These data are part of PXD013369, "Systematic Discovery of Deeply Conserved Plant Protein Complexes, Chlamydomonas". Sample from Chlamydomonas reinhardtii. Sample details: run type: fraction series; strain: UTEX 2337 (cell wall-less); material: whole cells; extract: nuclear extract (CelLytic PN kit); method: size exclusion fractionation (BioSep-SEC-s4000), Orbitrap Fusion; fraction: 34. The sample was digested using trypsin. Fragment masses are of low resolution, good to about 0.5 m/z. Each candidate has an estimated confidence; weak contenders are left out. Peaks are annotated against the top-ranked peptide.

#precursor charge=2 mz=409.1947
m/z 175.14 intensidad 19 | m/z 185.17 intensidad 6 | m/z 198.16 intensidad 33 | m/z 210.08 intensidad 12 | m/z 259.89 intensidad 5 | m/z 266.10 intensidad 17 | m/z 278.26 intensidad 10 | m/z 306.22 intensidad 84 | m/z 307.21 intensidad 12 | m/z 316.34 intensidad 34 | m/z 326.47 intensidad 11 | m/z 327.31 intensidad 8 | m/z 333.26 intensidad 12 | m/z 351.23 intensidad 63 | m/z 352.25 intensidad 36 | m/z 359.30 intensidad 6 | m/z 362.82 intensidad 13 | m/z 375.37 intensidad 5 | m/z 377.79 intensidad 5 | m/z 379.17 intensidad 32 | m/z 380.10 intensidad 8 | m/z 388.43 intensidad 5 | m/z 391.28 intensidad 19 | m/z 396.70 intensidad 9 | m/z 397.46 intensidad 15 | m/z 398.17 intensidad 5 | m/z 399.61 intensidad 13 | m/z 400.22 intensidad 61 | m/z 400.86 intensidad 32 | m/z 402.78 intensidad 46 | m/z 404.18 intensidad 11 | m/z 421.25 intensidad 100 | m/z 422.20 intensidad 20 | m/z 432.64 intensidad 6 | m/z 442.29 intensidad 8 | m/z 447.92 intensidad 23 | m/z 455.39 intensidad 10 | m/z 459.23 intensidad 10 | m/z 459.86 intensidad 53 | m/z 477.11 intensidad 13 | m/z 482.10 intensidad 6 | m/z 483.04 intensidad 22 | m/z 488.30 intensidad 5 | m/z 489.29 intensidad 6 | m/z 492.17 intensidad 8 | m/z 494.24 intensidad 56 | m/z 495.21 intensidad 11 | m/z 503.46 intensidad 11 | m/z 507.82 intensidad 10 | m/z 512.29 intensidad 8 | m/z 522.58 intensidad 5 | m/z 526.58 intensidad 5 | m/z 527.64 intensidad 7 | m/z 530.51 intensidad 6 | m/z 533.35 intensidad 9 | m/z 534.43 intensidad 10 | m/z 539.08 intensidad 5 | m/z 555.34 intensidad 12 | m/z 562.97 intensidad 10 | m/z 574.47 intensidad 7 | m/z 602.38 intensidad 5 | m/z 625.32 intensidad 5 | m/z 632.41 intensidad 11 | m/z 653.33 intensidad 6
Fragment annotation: 175.14 (y1+) | 306.22 (y2+) | 421.25 (y3+) | 534.43 (y4+) | 316.34 (y5++) | 512.29 (b5+) | 404.18 (y3-NH3+) | 266.10 (b3-H2O+) | 494.24 (b5-H2O+) | 625.32 (b6-H2O+) | 400.22 (p-H2O++) | 422.20 (y3+ iso1) | 495.21 (b5-H2O+ iso1)
First choice: EGPLDMR
Match confidence: firm, 99%
Elemental formula: C33H56N10O12S
Precursor error: -6.3 ppm
Bonds covered: 5 of 6
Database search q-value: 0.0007
Species: Chlamydomonas reinhardtii
Neutral mass: 816.375 Da
Stretches of unproven order: E1-G2